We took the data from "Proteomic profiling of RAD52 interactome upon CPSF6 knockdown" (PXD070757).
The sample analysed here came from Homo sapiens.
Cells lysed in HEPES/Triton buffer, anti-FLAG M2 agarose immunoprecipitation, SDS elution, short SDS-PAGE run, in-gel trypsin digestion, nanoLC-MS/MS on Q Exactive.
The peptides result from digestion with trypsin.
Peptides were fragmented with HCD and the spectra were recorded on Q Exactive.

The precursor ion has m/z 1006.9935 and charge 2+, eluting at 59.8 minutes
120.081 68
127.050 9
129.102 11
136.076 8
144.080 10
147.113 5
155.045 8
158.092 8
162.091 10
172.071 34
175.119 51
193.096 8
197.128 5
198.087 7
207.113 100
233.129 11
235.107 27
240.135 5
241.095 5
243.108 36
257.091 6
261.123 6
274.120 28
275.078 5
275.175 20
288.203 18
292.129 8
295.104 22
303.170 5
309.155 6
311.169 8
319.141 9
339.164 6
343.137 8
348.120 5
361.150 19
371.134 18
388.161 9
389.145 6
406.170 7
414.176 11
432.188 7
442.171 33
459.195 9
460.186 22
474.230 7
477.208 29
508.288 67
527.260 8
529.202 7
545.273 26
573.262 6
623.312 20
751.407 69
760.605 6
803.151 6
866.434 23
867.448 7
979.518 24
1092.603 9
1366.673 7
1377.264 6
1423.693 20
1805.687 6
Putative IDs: {"SFGNALGNC[+57.0215]ILDKD[+57.0215]YLR": 0.30, "none of these": 0.70}
Neutral mass: 2011.972 Da
Explained peaks:
120.081	F immonium
136.076	Y immonium
158.092	y1-NH3
172.071	int GN
175.119	y1
207.113	a2
235.107	b2
243.108	int GNA
274.120	b3-H2O
275.078	int NC[+57.0215]
288.203	y2
292.129	b3
319.141	int FGN
388.161	b4-H2O
389.145	b4-NH3
406.170	b4
459.195	b5-H2O
460.186	b5-NH3
477.208	b5
573.262	b6-NH3
623.312	y4
751.407	y5
866.434	y6
979.518	y7
1092.603	y8
1366.673	y10
1423.693	y11